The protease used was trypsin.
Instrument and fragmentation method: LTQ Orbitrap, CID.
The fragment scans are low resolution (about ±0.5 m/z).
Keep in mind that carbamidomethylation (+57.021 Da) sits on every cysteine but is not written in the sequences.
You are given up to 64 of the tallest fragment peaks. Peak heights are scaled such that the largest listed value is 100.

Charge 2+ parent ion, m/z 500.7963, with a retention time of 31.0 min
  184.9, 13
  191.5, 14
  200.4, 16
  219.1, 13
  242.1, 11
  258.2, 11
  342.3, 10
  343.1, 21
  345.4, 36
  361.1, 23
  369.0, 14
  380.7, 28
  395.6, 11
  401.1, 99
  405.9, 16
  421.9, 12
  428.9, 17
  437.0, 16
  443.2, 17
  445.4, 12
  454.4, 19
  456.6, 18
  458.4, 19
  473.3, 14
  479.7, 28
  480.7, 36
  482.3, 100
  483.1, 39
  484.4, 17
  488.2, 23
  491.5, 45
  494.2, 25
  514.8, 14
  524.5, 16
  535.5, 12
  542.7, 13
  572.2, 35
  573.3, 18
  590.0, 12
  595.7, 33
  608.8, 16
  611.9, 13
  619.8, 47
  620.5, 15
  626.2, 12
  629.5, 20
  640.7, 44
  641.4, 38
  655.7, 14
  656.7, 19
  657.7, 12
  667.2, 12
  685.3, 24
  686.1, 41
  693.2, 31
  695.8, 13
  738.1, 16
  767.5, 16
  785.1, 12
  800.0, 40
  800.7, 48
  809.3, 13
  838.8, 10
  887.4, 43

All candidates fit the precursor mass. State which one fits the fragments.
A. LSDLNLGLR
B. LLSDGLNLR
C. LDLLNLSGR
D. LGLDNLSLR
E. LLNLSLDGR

LSDLNLGLR, choice A.

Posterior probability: 98%
Matched peaks:
345.4,y3
458.4,y4
491.5,precursor-H2O²⁺
572.2,y5
685.3,y6
887.4,y8